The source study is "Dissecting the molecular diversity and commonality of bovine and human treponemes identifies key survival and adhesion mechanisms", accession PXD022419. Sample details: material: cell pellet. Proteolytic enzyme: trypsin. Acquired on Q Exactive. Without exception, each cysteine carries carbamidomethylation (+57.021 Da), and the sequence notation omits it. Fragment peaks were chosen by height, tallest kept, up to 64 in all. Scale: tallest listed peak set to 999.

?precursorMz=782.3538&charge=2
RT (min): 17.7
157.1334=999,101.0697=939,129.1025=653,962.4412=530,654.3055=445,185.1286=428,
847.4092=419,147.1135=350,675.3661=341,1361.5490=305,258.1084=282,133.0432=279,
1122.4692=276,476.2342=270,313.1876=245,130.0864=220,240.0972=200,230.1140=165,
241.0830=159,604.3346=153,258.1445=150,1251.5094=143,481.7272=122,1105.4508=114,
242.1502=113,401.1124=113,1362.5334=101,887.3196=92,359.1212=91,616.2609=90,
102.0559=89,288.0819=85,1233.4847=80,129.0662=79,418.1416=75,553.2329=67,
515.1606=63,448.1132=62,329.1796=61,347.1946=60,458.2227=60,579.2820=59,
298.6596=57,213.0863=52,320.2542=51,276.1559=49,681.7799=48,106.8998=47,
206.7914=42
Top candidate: ALQECN(+0.98)GDAKEAEK, probability 99%
PTMs: deamidation on N6 | Matched intensity: 86% | Bond coverage: 11 of 13 | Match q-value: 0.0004 | Source protein: Elongation factor Ts (tsf, A0AA87TEG1) | Protein positions: 25-38 | Measured neutral mass: 1562.693 Da
Marked peaks: 147.11 -> y1, 276.16 -> y2, 347.19 -> y3, 476.23 -> y4, 604.33 -> y5, 675.37 -> y6, 847.41 -> y8, 962.44 -> y9, 481.73 -> y9++, 1122.47 -> y10, 1251.51 -> y11, 185.13 -> b2, 313.19 -> b3, 129.10 -> y1-H2O, 130.09 -> y1-NH3, 258.14 -> y2-H2O, 329.18 -> y3-H2O, 458.22 -> y4-H2O, 1105.45 -> y10-NH3, 553.23 -> y10-NH3++, 1233.48 -> y11-H2O, 1361.55 -> y12-H2O, 1362.53 -> y12-NH3, 681.78 -> y12-NH3++, 157.13 -> a2, 230.11 -> int. QE-CO, 240.10 -> int. QE-H2O, 242.15 -> int. LQ, 258.11 -> int. QE, 288.08 -> int. N(+0.98)GD, 359.12 -> int. N(+0.98)GDA, 418.14 -> int. QEC, 448.11 -> int. CN(+0.98)GD, 101.07 -> imm. Q, 102.06 -> imm. E, 133.04 -> imm. C(cam)